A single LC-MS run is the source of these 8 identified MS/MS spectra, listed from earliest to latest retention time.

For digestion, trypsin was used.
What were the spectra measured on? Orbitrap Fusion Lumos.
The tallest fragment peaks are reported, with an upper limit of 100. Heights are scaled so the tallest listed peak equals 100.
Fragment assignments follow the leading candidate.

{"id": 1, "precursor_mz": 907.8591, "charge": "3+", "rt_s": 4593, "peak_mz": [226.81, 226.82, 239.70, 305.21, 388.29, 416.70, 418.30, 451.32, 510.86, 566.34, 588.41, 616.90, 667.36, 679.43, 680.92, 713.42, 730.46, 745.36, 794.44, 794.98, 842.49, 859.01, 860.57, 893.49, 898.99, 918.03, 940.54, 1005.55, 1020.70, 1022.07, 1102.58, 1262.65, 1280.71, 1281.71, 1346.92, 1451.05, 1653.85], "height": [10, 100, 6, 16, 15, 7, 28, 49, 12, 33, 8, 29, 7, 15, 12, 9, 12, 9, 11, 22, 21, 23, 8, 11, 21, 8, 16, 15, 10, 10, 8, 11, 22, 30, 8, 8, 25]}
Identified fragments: 451.32 = y1 +K[+304.2071], 566.34 = y2 +D, 679.43 = y3 +I, 842.49 = y4 +Y, 1005.55 = y5 +Y, 1262.65 = y7 +EQ, 418.30 = b1 +[+304.2071]-L, 588.41 = b3 +GI, 1020.70 = b4 +K[+304.2071], 510.86 = b4²⁺, 616.90 = b6²⁺ +PD, 680.92 = b7²⁺ +Q, 730.46 = b8²⁺ +V, 794.98 = b9²⁺ +E, 859.01 = b10²⁺ +Q, 940.54 = b11²⁺ +Y, 1022.07 = b12²⁺ +Y, 305.21 = whole tag
Suggested sequence: [+304.2071]-LGIK[+304.2071]PDQVEQYYIDK[+304.2071]
Conf.: 99%
Competing matches: n/a
Intensity explained: 51%
Cleavages seen: 12 of 14
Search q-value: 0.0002
Neutral mass: 2720.555 Da

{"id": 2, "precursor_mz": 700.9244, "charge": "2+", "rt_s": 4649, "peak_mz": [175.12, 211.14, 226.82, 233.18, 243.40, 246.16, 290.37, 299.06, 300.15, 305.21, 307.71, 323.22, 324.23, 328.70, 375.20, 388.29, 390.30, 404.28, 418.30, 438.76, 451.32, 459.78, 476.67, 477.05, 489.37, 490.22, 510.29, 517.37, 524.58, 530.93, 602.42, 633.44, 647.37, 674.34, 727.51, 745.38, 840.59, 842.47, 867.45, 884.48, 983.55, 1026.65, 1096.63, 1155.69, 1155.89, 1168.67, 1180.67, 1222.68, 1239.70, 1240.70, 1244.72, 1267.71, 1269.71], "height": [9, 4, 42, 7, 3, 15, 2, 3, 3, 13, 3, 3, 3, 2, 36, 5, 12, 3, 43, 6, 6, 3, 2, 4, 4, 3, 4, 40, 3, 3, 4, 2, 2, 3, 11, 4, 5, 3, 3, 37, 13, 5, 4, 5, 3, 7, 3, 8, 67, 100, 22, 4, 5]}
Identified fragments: 175.12 = y1 +R, 246.16 = y2 +A, 375.20 = y3 +E, 490.22 = y4 +D, 674.34 = y6 +IA, 884.48 = y8 +PI, 983.55 = y9 +V, 418.30 = b1 +[+304.2071]-L, 517.37 = b2 +V, 727.51 = b4 +PI, 840.59 = b5 +I, 1026.65 = b7 +AD, 1155.69 = b8 +E, 867.45 = y8-NH3, 390.30 = a1, 489.37 = a2, 300.15 = int. IAD, 324.23 = int. PII, 510.29 = int. PIIAD, 305.21 = whole tag
Suggested sequence: [+304.2071]-LVPIIADEAR
Conf.: 99%
Competing matches: n/a
Intensity explained: 44%
Cleavages seen: 8 of 9
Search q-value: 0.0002
Neutral mass: 1399.834 Da

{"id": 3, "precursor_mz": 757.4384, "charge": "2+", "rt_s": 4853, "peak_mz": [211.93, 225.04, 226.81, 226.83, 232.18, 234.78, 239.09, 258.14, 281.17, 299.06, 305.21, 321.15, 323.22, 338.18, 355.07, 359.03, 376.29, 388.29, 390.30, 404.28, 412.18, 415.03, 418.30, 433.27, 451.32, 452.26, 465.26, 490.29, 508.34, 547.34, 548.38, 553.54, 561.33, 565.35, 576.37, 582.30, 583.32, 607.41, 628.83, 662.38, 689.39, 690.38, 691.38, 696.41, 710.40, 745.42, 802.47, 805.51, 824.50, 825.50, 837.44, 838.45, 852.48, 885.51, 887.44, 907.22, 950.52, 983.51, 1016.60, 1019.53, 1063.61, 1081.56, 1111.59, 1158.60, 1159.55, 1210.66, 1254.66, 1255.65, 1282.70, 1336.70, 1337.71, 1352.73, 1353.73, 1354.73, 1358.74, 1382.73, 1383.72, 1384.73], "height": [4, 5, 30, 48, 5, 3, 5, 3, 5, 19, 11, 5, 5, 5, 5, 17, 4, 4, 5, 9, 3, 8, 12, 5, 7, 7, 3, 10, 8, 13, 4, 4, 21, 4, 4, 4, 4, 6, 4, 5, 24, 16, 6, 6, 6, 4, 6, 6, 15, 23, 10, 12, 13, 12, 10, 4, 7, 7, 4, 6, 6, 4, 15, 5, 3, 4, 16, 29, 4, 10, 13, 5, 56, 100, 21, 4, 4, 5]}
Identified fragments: 338.18 = y2 +YR, 824.50 = y6, 404.28 = b1 +[+304.2071]-V, 837.44 = b5, 950.52 = b6 +I, 1063.61 = b7 +I, 321.15 = y2-NH3, 376.29 = a1, 305.21 = whole tag
Suggested sequence: [+304.2071]-VGNDFIIIYR
Conf.: 90%
Competing matches: n/a
Intensity explained: 9%
Cleavages seen: 6 of 9
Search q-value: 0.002
Neutral mass: 1512.862 Da
Probable co-eluting peptide: [+304.2071]-QGAQLTLPGEQFLTHAVR/3 at m/z 757.42, with 490.29 = b2, 561.33 = b3, 689.39 = b4, 696.41 = y6, 802.47 = b5, 1016.60 = b7, 1254.66 = y11

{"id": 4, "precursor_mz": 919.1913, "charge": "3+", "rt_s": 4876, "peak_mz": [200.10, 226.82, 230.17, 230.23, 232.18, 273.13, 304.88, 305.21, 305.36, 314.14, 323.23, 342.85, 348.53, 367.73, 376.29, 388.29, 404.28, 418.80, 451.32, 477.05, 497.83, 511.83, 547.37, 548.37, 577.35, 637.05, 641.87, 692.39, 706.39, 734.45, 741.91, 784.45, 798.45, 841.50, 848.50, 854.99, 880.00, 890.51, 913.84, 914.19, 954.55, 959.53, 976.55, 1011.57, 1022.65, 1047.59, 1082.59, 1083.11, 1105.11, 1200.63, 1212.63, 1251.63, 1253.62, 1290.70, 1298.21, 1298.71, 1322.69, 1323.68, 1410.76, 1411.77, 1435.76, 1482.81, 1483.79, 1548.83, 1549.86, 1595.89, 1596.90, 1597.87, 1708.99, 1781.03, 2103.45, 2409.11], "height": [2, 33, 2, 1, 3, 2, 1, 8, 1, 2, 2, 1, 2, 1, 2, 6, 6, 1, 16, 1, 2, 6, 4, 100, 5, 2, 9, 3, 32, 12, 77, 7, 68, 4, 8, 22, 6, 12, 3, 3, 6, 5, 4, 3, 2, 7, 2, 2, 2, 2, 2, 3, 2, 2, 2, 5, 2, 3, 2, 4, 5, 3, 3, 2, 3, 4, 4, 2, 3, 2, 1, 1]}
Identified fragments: 451.32 = y1 +K[+304.2071], 548.37 = y2 +P, 734.45 = y3 +W, 367.73 = y3²⁺, 848.50 = y4 +N, 976.55 = y5 +Q, 1047.59 = y6 +A, 404.28 = b1 +[+304.2071]-V, 418.80 = b2²⁺ +K[+304.2071], 1022.65 = b4 +GE, 511.83 = b4²⁺, 577.35 = b5²⁺ +M, 641.87 = b6²⁺ +E, 1411.77 = b7 +E, 706.39 = b7²⁺, 1482.81 = b8 +A, 741.91 = b8²⁺, 1595.89 = b9 +L, 798.45 = b9²⁺, 1708.99 = b10 +I, 854.99 = b10²⁺, 890.51 = b11²⁺ +A, 954.55 = b12²⁺ +Q, 1011.57 = b13²⁺ +N, 959.53 = y5-NH3, 376.29 = a1, 200.10 = int. AQ, 314.14 = int. AQN, 305.21 = whole tag, 1596.90 = b9+i
Suggested sequence: [+304.2071]-VK[+304.2071]GEMEEALIAQNWPK[+304.2071]
Conf.: 99%
Competing matches: n/a
Intensity explained: 76%
Cleavages seen: 14 of 15
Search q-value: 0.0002
Neutral mass: 2754.552 Da

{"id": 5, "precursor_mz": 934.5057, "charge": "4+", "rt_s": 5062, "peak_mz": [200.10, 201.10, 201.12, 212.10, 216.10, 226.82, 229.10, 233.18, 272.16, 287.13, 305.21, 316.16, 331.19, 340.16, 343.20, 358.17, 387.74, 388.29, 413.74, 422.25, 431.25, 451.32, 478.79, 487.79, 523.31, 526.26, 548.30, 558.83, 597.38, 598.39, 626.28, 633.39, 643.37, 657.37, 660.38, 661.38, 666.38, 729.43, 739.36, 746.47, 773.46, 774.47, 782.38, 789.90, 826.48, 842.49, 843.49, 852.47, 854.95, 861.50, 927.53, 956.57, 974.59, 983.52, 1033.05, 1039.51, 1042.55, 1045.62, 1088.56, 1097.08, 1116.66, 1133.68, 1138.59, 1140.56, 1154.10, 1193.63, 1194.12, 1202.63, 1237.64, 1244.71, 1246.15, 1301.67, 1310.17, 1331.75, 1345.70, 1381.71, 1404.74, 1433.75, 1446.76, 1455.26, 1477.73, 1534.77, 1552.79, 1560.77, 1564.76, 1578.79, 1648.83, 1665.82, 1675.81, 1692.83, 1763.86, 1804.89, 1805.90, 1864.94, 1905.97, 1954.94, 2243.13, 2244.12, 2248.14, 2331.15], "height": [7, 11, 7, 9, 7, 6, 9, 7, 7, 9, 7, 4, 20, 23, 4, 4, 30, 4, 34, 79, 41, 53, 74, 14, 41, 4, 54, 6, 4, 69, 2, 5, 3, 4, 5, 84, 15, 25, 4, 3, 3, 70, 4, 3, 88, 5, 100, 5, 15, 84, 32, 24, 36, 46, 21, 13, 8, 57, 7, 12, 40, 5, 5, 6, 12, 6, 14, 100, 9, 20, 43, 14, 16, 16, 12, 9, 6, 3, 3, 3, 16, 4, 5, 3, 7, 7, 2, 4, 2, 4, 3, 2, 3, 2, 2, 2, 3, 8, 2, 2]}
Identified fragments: 451.32 = y1 +K[+304.2071], 598.39 = y2 +F, 729.43 = y3 +M, 826.48 = y4 +P, 413.74 = y4²⁺, 927.53 = y5 +T, 1042.55 = y6 +D, 1552.79 = y11, 854.95 = y12²⁺ +R, 983.52 = y15²⁺ +TGV, 1033.05 = y16²⁺ +V, 1097.08 = y17²⁺ +Q, 1154.10 = y18²⁺ +N, 1202.63 = y19²⁺ +P, 1246.15 = y20²⁺ +S, 1310.17 = y21²⁺ +Q, 1345.70 = y22²⁺ +A, 548.30 = b2 +[+304.2071]-NE, 661.38 = b3 +L, 774.47 = b4 +L, 861.50 = b5 +S, 974.59 = b6 +L, 1045.62 = b7 +A, 1116.66 = b8 +A, 1244.71 = b9 +Q, 1331.75 = b10 +S, 1404.74 = b24²⁺, 1455.26 = b25²⁺ +T, 1088.56 = y17-NH3²⁺, 1193.63 = y19-H2O²⁺, 1194.12 = y19-NH3²⁺, 1237.64 = y20-NH3²⁺, 1301.67 = y21-NH3²⁺, 643.37 = b3-H2O, 843.49 = b5-H2O, 956.57 = b6-H2O, 1446.76 = b25-NH3²⁺, 633.39 = a3, 746.47 = a4, 200.10 = int. AQ, 201.10 = int. PM-CO, 201.12 = int. LS, 212.10 = int. PN, 216.10 = int. QS, 229.10 = int. PM, 272.16 = int. SLA, 287.13 = int. AQS, 340.16 = int. PNQ, 343.20 = int. SLAA, 358.17 = int. AAQS, 626.28 = int. PNGLED, 305.21 = whole tag
Suggested sequence: [+304.2071]-NELLSLAAQSPNQVTGVRPNGLEDTPMFK[+304.2071]
Conf.: 99%
Competing matches: n/a
Intensity explained: 73%
Cleavages seen: 21 of 28
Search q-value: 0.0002
Neutral mass: 3733.994 Da

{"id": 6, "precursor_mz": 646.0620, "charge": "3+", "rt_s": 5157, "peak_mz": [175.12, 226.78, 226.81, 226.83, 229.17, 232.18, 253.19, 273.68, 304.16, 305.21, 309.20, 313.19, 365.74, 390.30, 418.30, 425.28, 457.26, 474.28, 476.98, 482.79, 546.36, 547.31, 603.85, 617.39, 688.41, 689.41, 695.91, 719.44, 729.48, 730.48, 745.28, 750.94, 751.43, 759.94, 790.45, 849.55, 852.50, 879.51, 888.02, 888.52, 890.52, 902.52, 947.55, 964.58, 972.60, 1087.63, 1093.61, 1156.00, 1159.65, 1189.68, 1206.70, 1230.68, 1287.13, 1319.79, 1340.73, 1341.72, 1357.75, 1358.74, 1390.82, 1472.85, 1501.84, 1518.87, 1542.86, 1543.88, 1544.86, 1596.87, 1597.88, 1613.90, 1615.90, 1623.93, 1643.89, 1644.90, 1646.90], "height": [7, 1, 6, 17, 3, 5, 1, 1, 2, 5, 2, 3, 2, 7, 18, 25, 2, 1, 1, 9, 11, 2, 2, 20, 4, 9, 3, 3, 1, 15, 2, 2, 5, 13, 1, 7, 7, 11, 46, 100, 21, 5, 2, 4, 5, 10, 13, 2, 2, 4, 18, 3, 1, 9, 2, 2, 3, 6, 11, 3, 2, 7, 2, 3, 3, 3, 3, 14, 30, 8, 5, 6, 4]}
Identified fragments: 175.12 = y1 +R, 304.16 = y2 +E, 849.55 = y4 +IK[+304.2071], 425.28 = y4²⁺, 964.58 = y5 +D, 482.79 = y5²⁺, 1093.61 = y6 +E, 547.31 = y6²⁺, 1206.70 = y7 +I, 603.85 = y7²⁺, 1319.79 = y8 +I, 1390.82 = y9 +A, 695.91 = y9²⁺, 1518.87 = y10 +Q, 759.94 = y10²⁺, 418.30 = b1 +[+304.2071]-I, 546.36 = b2 +Q, 617.39 = b3 +A, 730.48 = b4 +I, 972.60 = b6 +IE, 1087.63 = b7 +D, 719.44 = y3-NH3, 947.55 = y5-NH3, 474.28 = y5-NH3²⁺, 1189.68 = y7-NH3, 750.94 = y10-H2O²⁺, 751.43 = y10-NH3²⁺, 390.30 = a1, 313.19 = int. QAI, 305.21 = whole tag
Suggested sequence: [+304.2071]-IQAIIEDIK[+304.2071]ER
Conf.: 99%
Competing matches: n/a
Intensity explained: 41%
Cleavages seen: 9 of 10
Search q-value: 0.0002
Neutral mass: 1935.164 Da

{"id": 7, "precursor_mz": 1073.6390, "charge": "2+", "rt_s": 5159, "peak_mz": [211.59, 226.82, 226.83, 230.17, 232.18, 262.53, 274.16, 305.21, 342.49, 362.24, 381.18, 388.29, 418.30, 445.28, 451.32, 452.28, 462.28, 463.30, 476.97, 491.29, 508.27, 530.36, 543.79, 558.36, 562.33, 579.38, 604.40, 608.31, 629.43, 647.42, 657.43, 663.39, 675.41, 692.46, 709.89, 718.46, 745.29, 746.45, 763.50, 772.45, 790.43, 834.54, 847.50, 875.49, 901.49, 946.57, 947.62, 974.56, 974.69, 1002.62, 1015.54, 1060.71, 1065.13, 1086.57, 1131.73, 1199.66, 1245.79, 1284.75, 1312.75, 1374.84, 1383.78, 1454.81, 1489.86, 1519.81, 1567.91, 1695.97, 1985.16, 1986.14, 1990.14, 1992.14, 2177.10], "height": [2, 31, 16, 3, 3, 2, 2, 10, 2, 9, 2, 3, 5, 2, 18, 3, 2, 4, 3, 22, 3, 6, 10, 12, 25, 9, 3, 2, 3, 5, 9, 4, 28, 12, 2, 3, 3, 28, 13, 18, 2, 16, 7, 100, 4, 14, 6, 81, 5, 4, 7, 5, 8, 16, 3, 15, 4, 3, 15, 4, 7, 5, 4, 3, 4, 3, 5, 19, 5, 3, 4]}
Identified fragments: 451.32 = y1 +K[+304.2071], 579.38 = y2 +Q, 692.46 = y3 +L, 763.50 = y4 +A, 834.54 = y5 +A, 947.62 = y6 +I, 1060.71 = y7 +L, 1131.73 = y8 +A, 1245.79 = y9 +N, 1374.84 = y10 +E, 1489.86 = y11 +D, 362.24 = b1 +[+304.2071]-G, 558.36 = b3 +PV, 657.43 = b4 +V, 772.45 = b5 +D, 901.49 = b6 +E, 1015.54 = b7 +N, 1086.57 = b8 +A, 1199.66 = b9 +L, 1312.75 = b10 +I, 1383.78 = b11 +A, 1454.81 = b12 +A, 1567.91 = b13 +L, 1695.97 = b14 +Q, 530.36 = a3, 629.43 = a4, 1284.75 = a10, 1065.13 = p-NH3²⁺, 305.21 = whole tag
Suggested sequence: [+304.2071]-GPVVDENALIAALQK[+304.2071]
Conf.: 99%
Competing matches: n/a
Intensity explained: 34%
Cleavages seen: 13 of 14
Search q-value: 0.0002
Neutral mass: 2145.263 Da

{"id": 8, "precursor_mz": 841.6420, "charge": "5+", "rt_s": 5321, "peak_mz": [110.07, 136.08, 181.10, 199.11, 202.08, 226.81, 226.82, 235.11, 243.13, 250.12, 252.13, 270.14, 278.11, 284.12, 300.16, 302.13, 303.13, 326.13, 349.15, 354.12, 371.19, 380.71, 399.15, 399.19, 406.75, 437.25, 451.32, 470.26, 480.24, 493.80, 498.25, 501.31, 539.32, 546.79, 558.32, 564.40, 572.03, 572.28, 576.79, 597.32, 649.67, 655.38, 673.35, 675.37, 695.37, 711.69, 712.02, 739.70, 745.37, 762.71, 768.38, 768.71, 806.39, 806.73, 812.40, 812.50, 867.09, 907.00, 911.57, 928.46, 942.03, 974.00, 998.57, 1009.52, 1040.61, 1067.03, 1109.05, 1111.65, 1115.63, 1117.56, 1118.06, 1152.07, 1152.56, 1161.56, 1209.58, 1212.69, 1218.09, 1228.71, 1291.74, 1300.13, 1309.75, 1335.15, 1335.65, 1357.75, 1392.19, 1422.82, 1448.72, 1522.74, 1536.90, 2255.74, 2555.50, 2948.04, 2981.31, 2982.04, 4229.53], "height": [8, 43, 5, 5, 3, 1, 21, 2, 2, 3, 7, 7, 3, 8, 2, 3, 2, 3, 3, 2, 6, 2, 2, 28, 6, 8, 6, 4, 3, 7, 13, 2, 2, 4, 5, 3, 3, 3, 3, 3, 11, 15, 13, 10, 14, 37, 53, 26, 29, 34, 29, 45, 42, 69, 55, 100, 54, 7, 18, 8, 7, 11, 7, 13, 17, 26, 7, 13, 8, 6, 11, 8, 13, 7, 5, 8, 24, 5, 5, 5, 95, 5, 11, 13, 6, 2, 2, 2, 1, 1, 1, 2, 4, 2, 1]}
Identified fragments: 501.31 = y4, 812.50 = y7 +PLT, 406.75 = y7²⁺, 911.57 = y8 +V, 1040.61 = y9 +E, 1111.65 = y10 +A, 1212.69 = y11 +T, 1309.75 = y12 +P, 655.38 = y12²⁺, 1422.82 = y13 +I, 695.37 = b4, 546.79 = b7²⁺ +LFH, 597.32 = b8²⁺ +T, 675.37 = b9²⁺ +R, 974.00 = b14²⁺, 649.67 = b14³⁺, 1009.52 = b15²⁺ +A, 673.35 = b15³⁺, 1067.03 = b16²⁺ +D, 711.69 = b16³⁺, 1117.56 = b17²⁺ +T, 745.37 = b17³⁺, 1218.09 = b19²⁺ +SN, 812.40 = b19³⁺, 1335.15 = b21²⁺ +YA, 1291.74 = y12-H2O, 1109.05 = b17-NH3²⁺, 1152.07 = b18-H2O²⁺, 1152.56 = b18-NH3²⁺, 1209.58 = b19-NH3²⁺, 181.10 = int. PT-H2O, 199.11 = int. PT, 202.08 = int. SN, 235.11 = int. YA, 243.13 = int. LE, 250.12 = int. NY-CO, 252.13 = int. PTA-H2O, 270.14 = int. PTA, 278.11 = int. NY, 284.12 = int. TAE-H2O, 300.16 = int. AEV, 302.13 = int. TAE, 303.13 = int. TSN, 349.15 = int. NYA, 399.19 = int. PTAE, 498.25 = int. PTAEV, 539.32 = int. PLTNL, 110.07 = imm H, 136.08 = imm Y, 712.02 = b16³⁺+i, 1118.06 = b17²⁺+i, 1335.65 = b21²⁺+i
Suggested sequence: [+304.2071]-FAGDLFHTRPLEEEADTSNYALIPTAEVPLTNLVR
Conf.: 99%
Competing matches: n/a
Intensity explained: 63%
Cleavages seen: 18 of 34
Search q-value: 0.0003
Neutral mass: 4203.174 Da